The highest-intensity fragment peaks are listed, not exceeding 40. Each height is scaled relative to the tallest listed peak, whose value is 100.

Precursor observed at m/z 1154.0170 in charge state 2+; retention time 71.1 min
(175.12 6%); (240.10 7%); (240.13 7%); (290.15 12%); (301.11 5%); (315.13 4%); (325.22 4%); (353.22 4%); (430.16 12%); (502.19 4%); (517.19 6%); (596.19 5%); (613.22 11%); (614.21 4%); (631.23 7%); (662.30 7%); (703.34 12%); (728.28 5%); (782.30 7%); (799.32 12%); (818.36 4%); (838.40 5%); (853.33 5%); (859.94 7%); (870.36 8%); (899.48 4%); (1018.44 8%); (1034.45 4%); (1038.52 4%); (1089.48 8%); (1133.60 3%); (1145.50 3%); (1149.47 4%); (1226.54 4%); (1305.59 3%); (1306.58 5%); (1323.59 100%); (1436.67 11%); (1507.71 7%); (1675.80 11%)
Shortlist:
  [+43.0058]-SQGDSNPAAIPHAAEDIQGDDR | 80%
Observed mass: 2306.019 Da
Fragment ions:
175.12,y1+
240.13,PAA internal
290.15,y2+
301.11,QGD internal
353.22,PAAI internal
662.30,y12++
703.34,y6+
818.36,y7+
838.40,y16++
1018.44,y9+
1089.48,y10+
1145.50,parent-NH3++
1226.54,y11+
1305.59,y12-H2O+
1323.59,y12+
1436.67,y13+
1507.71,y14+
1675.80,y16+

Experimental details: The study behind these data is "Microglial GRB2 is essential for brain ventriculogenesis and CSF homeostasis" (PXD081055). The sample comes from Mus musculus. Sample details: material: whole brain; genotype: microglia-specific Grb2 knockout (Cx3cr1-Cre Grb2 fl/fl); health: hydrocephalus. Digestion enzyme: trypsin. Fragmentation by HCD; spectra measured on Q Exactive Plus.